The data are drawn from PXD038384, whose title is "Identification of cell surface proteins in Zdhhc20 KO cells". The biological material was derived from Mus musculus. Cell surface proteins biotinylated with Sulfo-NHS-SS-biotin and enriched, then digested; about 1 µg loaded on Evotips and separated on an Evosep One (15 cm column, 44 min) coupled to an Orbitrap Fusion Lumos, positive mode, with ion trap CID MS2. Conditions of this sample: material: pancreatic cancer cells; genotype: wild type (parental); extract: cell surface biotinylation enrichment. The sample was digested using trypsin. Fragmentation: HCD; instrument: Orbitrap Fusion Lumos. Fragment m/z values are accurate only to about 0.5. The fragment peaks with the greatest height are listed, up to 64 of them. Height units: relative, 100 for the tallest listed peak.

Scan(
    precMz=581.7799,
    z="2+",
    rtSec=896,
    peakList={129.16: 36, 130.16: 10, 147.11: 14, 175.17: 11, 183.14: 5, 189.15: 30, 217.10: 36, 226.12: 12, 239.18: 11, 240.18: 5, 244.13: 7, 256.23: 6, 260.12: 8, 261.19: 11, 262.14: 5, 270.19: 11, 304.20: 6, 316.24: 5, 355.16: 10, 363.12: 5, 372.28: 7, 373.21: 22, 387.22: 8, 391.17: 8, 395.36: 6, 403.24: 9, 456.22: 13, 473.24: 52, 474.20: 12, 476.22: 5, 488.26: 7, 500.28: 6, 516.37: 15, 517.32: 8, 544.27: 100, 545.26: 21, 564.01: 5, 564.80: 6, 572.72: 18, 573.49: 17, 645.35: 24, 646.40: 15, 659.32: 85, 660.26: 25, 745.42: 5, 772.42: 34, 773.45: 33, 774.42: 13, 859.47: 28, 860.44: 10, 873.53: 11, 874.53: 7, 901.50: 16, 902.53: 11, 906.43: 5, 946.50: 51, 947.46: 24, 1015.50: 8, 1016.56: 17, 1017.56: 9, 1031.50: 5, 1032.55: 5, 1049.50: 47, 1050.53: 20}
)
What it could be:
- ICSSLDAPNSR (very high, 99%)
Modified residues: none; Mass error: +0.4 ppm; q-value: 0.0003; Protein's organism: Mus musculus; Measured neutral mass: 1161.545 Da; Residues whose order the peaks leave open: P8-N9
Fragment annotation:
ion	m/z
y5	544.27
y6	659.32
y4	473.24
y9	946.50
y10	1049.50
b2	217.10
y7	772.42
a2	189.15
y8	859.47
y6+i	660.26
y9+i	947.46
b4-H2O	373.21
y5+i	545.26
y10+i	1050.53
precursor-H2O^2	572.72
b9	901.50
y10-H2O^2	516.37
y4-NH3	456.22
y4+i	474.20
y1	175.17
b9+i	902.53
y8+i	860.44
b4	391.17
y2-H2O	244.13
b3	304.20
a5	476.22
y10-H2O	1031.50
a4	363.12
y2	262.14